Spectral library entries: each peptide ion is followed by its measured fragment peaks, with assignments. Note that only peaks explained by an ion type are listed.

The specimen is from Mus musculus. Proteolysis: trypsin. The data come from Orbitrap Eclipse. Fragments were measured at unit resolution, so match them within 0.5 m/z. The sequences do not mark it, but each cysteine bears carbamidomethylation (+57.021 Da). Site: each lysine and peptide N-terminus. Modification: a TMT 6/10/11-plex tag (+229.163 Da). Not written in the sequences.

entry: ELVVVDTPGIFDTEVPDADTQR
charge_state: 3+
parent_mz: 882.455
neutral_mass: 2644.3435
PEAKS
303.24:6 [y2]
331.20:10 [a1]
359.13:25 [b1]
387.26:10 [y3-NH3]
401.69:10 [y7 2+]
404.25:42 [y3]
405.28:9 [y3 13C]
472.29:35 [b2]
473.26:14 [b2 13C]
493.40:8 [b7 2+]
519.22:15 [y4]
570.40:7 [b9 2+]
571.26:76 [b3]
572.39:30 [b3 13C]
590.30:54 [y5]
591.47:22 [y5 13C]
670.42:73 [b4]
671.54:28 [b4 13C]
769.50:48 [b5]
770.55:19 [b5 13C]
785.34:8 [y7-NH3]
802.31:100 [y7]
803.34:57 [y7 13C]
884.52:65 [b6]
885.45:39 [b6 13C]
901.46:30 [y8]
902.39:16 [y8 13C]
957.64:7 [a7]
967.59:15 [b7-H2O]
985.56:43 [b7]
986.53:35 [b7 13C]
1030.40:10 [y9]
1031.36:8 [y9 13C]
1131.45:19 [y10]
1132.48:17 [y10 13C]
1139.68:19 [b9]
1140.63:16 [b9 13C]
1246.50:12 [y11]
1252.78:8 [b10]
1393.58:12 [y12]
Est. probability: 99%

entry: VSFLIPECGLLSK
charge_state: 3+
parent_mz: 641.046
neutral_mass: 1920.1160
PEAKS
301.25:6 [a1]
329.24:12 [b1]
359.26:7 [y1-NH3]
376.25:27 [y1]
377.21:8 [y1 13C]
416.35:11 [b2]
444.17:20 [b6 2+]
463.31:73 [y2]
464.18:10 [y2 13C]
535.36:6 [a3]
563.36:34 [b3]
564.32:6 [b3 13C]
566.93:8 [y8 2+]
576.41:48 [y3]
577.37:13 [y3 13C]
623.51:5 [y9 2+]
648.47:9 [a4]
676.44:87 [b4]
677.44:27 [b4 13C]
689.47:7 [y4]
746.48:17 [y5]
747.44:6 [y5 13C]
761.56:7 [a5]
789.60:100 [b5]
906.62:9 [y6]
1015.60:5 [b7]
1035.56:5 [y7]
1132.63:7 [y8]
1232.72:7 [b9]
Est. probability: 99%

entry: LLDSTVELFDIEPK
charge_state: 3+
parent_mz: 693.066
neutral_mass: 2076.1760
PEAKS
315.26:4 [a1]
343.21:6 [b1]
376.26:27 [y1]
377.24:9 [y1 13C]
473.38:100 [y2]
474.44:16 [y2 13C]
494.20:3 [b7 2+]
571.35:10 [b3]
584.31:16 [y3-H2O]
658.25:9 [b4]
715.58:17 [y4]
741.42:20 [b5-H2O]
742.40:7 [b5-H2O 13C]
759.42:25 [b5]
760.37:10 [b5 13C]
830.42:15 [y5]
831.30:4 [y5 13C]
840.44:4 [b6-H2O]
858.55:24 [b6]
859.54:8 [b6 13C]
977.63:4 [y6]
987.56:64 [b7]
988.59:25 [b7 13C]
1100.65:11 [b8]
1101.56:5 [b8 13C]
1362.72:10 [b10]
1363.83:9 [b10 13C]
Est. probability: 99%